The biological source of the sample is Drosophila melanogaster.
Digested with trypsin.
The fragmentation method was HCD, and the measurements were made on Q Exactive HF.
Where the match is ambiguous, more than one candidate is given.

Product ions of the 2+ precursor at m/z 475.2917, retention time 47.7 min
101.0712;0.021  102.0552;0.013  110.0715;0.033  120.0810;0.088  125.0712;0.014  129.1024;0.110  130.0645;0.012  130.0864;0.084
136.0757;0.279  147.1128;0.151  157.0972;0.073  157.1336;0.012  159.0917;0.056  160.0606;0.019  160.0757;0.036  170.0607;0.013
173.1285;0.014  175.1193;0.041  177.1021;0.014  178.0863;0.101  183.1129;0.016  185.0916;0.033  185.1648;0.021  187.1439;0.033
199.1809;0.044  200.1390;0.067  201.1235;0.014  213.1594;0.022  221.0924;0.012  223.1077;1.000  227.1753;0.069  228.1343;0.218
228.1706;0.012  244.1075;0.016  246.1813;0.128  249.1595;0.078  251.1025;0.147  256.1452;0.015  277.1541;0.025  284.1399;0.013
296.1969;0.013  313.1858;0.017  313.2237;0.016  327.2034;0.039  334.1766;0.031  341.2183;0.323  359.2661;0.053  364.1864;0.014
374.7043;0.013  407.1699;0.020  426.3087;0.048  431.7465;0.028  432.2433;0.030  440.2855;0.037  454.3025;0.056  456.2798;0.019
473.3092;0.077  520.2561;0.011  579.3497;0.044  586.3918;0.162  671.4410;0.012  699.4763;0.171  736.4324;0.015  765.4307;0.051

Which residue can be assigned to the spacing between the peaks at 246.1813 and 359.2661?
The difference is 113.0848, which corresponds to leucine or isoleucine (L/I), residue mass 113.0841.

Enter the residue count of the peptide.
Number of residues: 8.

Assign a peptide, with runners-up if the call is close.
SYILNIVK
Conf.: very high

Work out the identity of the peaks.
147.1128 -> y1, 246.1813 -> y2, 359.2661 -> y3, 473.3092 -> y4, 586.3918 -> y5, 699.4763 -> y6, 251.1025 -> b2, 364.1864 -> b3, 129.1024 -> y1-H2O, 130.0864 -> y1-NH3, 228.1706 -> y2-H2O, 456.2798 -> y4-NH3, 223.1077 -> a2, 185.1648 -> int IV-CO, 199.1809 -> int IL-CO, 200.1390 -> int LN-CO, 213.1594 -> int IV, 227.1753 -> int IL, 228.1343 -> int LN, 249.1595 -> int YI-CO, 277.1541 -> int YI, 327.2034 -> int NIV, 341.2183 -> int ILN, 440.2855 -> int LNIV, 454.3025 -> int ILNI, 136.0757 -> immonium Y

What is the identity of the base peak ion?
m/z 223.1077 is assigned as a2, that is, the first 2 residues (SY), charge 1+, minus CO.